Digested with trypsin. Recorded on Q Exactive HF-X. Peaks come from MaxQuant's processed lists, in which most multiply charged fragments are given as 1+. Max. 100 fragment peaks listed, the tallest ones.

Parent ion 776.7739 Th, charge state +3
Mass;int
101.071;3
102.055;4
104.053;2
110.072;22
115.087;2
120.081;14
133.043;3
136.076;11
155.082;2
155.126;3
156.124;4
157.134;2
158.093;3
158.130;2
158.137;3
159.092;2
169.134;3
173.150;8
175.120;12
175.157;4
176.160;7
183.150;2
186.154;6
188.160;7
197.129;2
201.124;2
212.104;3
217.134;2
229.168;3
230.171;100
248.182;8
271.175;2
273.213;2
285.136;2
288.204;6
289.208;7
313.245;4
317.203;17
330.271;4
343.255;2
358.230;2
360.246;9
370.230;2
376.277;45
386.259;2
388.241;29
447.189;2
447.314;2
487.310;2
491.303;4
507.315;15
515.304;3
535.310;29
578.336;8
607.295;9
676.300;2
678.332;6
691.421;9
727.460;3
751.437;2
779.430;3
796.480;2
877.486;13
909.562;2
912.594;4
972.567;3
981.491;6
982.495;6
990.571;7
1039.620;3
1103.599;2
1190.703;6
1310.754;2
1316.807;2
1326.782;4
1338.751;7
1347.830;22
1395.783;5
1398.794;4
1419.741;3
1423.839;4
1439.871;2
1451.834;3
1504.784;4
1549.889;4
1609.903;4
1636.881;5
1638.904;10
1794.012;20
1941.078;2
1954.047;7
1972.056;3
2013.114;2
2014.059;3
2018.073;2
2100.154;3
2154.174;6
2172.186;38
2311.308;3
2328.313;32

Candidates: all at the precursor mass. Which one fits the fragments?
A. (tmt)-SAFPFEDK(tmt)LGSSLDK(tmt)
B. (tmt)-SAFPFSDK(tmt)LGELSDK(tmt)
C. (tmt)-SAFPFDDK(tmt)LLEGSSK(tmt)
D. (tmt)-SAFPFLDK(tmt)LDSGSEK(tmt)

The answer is B, (tmt)-SAFPFSDK(tmt)LGELSDK(tmt). Matched b and y ion counts: 10 for A, 17 for B, 8 for C and 8 for D.

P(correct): 0.99
Assignments: 230.17 is tag ion, 376.28 is y1, 2328.31 is precursor, 388.24 is b2, 535.31 is b3, 1347.83 is y8, 1794.01 is y12, 317.20 is b1, 507.32 is a3, 120.08 is imm(F), 877.49 is y6, 360.25 is a2, 691.42 is y4, 578.34 is y3, 289.21 is a1, 1338.75 is b8, 990.57 is y7, 982.50 is b7 isotope, 981.49 is b7, 491.30 is y2, 102.06 is imm(E), 1549.89 is y10, 1423.84 is a9, 779.43 is b5, 972.57 is y7-H2O, 1451.83 is b9, 1941.08 is y13, 751.44 is a5, 1310.75 is a8, 447.19 is int. PFSD, 370.23 is b2-H2O